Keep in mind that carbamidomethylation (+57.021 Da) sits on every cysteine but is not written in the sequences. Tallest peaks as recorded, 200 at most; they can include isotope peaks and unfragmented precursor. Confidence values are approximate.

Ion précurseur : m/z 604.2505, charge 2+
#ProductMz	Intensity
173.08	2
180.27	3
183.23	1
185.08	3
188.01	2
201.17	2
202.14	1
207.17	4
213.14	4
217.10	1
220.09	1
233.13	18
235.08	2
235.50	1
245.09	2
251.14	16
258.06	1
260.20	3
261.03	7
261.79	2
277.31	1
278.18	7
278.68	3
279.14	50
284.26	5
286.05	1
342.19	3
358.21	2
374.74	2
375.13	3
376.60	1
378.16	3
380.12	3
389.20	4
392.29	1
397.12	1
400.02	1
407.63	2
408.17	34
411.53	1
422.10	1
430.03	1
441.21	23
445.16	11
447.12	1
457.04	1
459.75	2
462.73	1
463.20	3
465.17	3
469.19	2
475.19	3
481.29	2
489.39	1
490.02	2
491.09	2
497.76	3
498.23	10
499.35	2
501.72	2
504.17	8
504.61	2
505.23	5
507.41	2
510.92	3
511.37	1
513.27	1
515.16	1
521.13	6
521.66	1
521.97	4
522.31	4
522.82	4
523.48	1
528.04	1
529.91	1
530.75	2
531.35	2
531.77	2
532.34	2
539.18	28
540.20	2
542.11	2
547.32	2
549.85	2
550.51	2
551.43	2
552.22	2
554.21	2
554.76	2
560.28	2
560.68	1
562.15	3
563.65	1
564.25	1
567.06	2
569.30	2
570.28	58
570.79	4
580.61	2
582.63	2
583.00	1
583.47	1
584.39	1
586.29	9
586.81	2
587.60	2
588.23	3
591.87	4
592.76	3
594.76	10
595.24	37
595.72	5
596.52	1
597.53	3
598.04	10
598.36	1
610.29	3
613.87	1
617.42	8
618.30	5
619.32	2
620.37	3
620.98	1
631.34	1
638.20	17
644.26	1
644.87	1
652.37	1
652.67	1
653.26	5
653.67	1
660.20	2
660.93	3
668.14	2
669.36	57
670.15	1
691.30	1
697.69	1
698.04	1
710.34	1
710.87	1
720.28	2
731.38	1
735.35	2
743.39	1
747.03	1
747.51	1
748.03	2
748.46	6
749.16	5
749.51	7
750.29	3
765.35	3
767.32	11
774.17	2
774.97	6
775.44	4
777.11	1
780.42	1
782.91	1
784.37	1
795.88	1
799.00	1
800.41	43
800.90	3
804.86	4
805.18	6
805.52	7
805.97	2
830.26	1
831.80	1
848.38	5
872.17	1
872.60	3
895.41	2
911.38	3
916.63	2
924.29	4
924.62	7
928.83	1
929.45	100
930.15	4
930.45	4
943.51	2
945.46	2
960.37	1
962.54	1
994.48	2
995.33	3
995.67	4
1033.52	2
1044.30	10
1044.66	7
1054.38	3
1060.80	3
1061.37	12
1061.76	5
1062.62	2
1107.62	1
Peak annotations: {"278.18": "y2+ +MK", "441.21": "y3+ +Y", "570.28": "y4+ +E", "669.36": "y5+ +V", "800.41": "y6+ +M", "929.45": "y7+ +E", "279.14": "b2+ +YD", "408.17": "b3+ +E", "539.18": "b4+ +M", "638.20": "b5+ +V", "767.32": "b6+ +E", "1061.37": "b8+ +YM", "260.20": "y2-H2O+", "911.38": "y7-H2O+", "251.14": "a2+", "380.12": "a3+", "1044.30": "y8+ or b8-NH3+", "595.24": "precursor-H2O++", "540.20": "b4+ 13C"}
Assignment: YDEMVEYMK (99%)
Modified residues: none; Calculated mass: 1206.4937 Da; Precursor mass error: -6.0 ppm; Intensity explained: 51%; Bond coverage: 7 of 8; Source protein: 14-3-3 domain-containing protein (AB1Y20_020595, A0AB34JYH1); Residues: 50-58; Measured neutral mass: 1206.486 Da

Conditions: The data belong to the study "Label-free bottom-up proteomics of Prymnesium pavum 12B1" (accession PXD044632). The sample was sourced from Prymnesium parvum. Sample details: strain: 12B1; material: lyophilized cell pellet; extract: tryptic peptides (urea/SDS lysate). Proteolytic enzyme: trypsin. Mass spectrometer: Orbitrap Fusion. Fragmentation method: CID. The fragment scans are low resolution (about ±0.5 m/z).